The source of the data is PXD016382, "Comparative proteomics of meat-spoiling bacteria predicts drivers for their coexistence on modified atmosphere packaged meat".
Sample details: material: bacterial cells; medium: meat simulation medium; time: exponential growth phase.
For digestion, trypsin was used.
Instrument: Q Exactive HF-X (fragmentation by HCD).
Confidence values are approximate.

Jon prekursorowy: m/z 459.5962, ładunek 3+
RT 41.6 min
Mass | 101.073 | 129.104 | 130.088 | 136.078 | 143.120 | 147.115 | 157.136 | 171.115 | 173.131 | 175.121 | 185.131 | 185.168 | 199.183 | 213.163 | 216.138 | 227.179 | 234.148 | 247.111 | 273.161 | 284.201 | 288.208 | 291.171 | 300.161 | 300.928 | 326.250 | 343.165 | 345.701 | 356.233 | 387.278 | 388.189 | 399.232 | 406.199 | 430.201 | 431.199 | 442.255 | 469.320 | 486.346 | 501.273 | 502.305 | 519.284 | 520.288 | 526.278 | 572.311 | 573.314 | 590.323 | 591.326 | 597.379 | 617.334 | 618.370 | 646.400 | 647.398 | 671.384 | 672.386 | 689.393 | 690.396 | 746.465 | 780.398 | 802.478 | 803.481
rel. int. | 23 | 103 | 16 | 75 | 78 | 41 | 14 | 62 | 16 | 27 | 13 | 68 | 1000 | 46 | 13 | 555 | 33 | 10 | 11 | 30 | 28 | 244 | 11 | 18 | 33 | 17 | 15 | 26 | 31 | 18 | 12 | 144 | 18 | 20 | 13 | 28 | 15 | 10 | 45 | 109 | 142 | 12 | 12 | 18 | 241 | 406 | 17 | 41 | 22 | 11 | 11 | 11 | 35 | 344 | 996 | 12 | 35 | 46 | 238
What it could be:
1. KQVLQYDDVLR	highly likely
PTMs: none
Monoisotopic mass: 1375.7460 Da
Precursor mass error: +15.1 ppm
Share of listed intensity explained: 7%
Bonds covered: 8 of 10
From protein: Protein translocase subunit SecA (secA, A0A2X0R1Y7)
Protein's organism: Brochothrix thermosphacta
Observed mass: 1375.767 Da
Order taken from the database: K1-V3
What each peak is:
101.07  imm Q
136.08  imm Y
175.12  y1
288.21  y2
300.16  y5-H2O++
356.23  b3
387.28  y3
469.32  b4
502.31  y4
597.38  b5
617.33  y5
780.40  y6
Likely also present: ILVAIDGSK (2+, m/z 458.29): y1 147.12, b2 227.18, y2 234.15, y3 291.17, b3 326.25, y4 406.20, y5 519.28, y6 590.32, y7 689.39, y8 802.48